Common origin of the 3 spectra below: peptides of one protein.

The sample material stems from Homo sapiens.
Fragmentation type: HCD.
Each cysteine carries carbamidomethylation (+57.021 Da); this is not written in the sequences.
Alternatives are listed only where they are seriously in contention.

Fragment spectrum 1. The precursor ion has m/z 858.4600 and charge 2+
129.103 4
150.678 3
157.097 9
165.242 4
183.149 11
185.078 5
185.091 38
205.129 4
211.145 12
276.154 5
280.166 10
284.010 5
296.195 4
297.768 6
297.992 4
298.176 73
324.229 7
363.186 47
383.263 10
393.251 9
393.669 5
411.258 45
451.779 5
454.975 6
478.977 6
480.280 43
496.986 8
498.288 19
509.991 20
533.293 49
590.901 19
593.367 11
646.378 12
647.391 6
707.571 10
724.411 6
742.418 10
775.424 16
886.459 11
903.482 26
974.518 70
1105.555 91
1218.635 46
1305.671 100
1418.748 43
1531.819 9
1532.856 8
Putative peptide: SPILSLMAQELGISEK
ID confidence: 0.90
Assignments:
129.103 y1-H2O
157.097 a2
183.149 internal PI-CO
185.091 b2
211.145 internal PI
276.154 y2
280.166 b3-H2O
298.176 b3
324.229 internal PIL
363.186 y3
383.263 a4
393.251 b4-H2O
411.258 b4
480.280 b5-H2O
498.288 b5
533.293 y5
593.367 b6-H2O
646.378 y6
724.411 b7-H2O
742.418 b7
775.424 y7
886.459 y8-NH3
903.482 y8
974.518 y9
1105.555 y10
1218.635 y11
1305.671 y12
1418.748 y13
1531.819 y14

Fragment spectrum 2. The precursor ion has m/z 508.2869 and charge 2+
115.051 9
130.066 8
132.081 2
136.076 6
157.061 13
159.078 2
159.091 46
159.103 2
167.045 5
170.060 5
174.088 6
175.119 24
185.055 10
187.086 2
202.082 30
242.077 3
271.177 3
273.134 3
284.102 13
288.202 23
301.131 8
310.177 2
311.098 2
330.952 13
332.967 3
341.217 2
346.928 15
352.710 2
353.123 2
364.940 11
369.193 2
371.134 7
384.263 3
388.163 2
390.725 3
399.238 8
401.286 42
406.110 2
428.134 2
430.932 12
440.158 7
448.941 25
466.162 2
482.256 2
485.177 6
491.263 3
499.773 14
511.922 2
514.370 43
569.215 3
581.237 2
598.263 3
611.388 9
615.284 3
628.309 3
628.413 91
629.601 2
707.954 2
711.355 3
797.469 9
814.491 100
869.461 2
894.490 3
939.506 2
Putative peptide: SNWNLLIR
ID confidence: 0.99
Assignments:
159.091 imm W
174.088 a2
175.119 y1
185.055 b2-NH3
202.082 b2
271.177 y2-NH3
273.134 internal NW-CO
288.202 y2
301.131 internal NW
341.217 internal NLL
371.134 b3-NH3
384.263 y3-NH3
388.163 b3
399.238 y6-NH3++
401.286 y3
485.177 b4-NH3
499.773 precursor-NH3++
514.370 y4
598.263 b5-NH3
611.388 y5-NH3
615.284 b5
628.413 y5
797.469 y6-NH3
814.491 y6

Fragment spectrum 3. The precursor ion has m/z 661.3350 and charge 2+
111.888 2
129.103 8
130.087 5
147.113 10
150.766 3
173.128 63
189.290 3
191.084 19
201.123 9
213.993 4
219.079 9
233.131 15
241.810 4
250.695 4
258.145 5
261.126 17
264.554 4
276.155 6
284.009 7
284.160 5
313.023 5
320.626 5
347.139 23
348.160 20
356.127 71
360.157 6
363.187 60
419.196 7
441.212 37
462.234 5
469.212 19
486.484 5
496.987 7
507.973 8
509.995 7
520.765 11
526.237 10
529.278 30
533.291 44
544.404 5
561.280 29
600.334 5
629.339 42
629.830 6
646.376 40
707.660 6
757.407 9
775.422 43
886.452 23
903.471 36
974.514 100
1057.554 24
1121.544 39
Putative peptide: SLM[+15.9949]AQELGISEK
ID confidence: 0.99
Assignments:
129.103 y1-H2O
130.087 y1-NH3
147.113 y1
173.128 a2
191.084 internal M[+15.9949]A-CO
201.123 b2
219.079 internal M[+15.9949]A
233.131 internal LM[+15.9949]-CO
258.145 y2-H2O
261.126 internal LM[+15.9949]
276.155 y2
284.160 b3-CH4SO
347.139 internal M[+15.9949]AQ
348.160 b3
363.187 y3
419.196 b4
529.278 y10-CH4SO++
533.291 y5
561.280 y10++
629.339 precursor-CH4SO++
646.376 y6
757.407 y7-H2O
775.422 y7
886.452 y8-NH3
903.471 y8
974.514 y9
1057.554 y10-CH4SO
1121.544 y10

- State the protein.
  Coiled-coil domain-containing protein 134 (CCDC134, Q9H6E4).

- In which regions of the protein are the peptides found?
  SNWNLLIR (134-141), SPILSLMAQELGISEK (159-174), SLMAQELGISEK (163-174).

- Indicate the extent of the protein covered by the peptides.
  24 of 229 residues (10%).